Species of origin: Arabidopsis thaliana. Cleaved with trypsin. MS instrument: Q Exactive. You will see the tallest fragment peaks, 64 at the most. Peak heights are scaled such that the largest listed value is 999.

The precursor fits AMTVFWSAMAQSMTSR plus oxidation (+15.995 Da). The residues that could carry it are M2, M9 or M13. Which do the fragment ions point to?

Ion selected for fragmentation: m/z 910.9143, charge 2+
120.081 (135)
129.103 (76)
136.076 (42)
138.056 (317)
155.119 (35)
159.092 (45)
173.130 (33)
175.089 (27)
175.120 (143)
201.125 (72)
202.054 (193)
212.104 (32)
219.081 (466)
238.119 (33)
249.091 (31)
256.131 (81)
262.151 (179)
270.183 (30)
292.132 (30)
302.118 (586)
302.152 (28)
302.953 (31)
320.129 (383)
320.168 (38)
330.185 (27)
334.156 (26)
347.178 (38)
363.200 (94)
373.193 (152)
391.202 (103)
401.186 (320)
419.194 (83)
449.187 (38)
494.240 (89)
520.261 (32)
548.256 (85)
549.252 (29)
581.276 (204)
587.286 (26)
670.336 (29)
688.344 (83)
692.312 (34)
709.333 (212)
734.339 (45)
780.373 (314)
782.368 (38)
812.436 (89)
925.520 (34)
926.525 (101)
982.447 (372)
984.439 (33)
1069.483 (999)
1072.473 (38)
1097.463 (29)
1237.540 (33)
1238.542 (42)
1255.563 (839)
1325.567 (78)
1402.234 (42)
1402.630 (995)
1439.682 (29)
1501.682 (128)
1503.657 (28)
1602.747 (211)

A fit to y10 at 1069.483, y11 at 1255.563 and y12 at 1402.630 is obtained with M2 and not with M9. It is M2, and not M13, that fits y10 at 1069.483, y11 at 1255.563 and y12 at 1402.630. The modification is placed on M2, which gives AM(+15.99)TVFWSAMAQSMTSR.

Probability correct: 0.99
Identified fragments: imm F at 120.08; imm W at 159.09; internal TV-28 at 173.13; y1 at 175.12; internal TV at 201.13; b2 at 219.08; internal M(+15.99)T at 249.09; b3-64 at 256.13; y2 at 262.15; a3 at 292.13; b3-18 at 302.12; b3 at 320.13; internal FW at 334.16; y3 at 363.20; a4 at 391.20; b4-18 at 401.19; b4 at 419.19; y4 at 494.24; internal VFWS at 520.26; b5-18 at 548.26; y5 at 581.28; b6-64 at 688.34; y6-17 at 692.31; y6 at 709.33; b6-18 at 734.34; y7 at 780.37; y9 at 982.45; y10 at 1069.48; y11-18 at 1237.54; y11-17 at 1238.54; y11 at 1255.56; y12 at 1402.63; y14 at 1602.75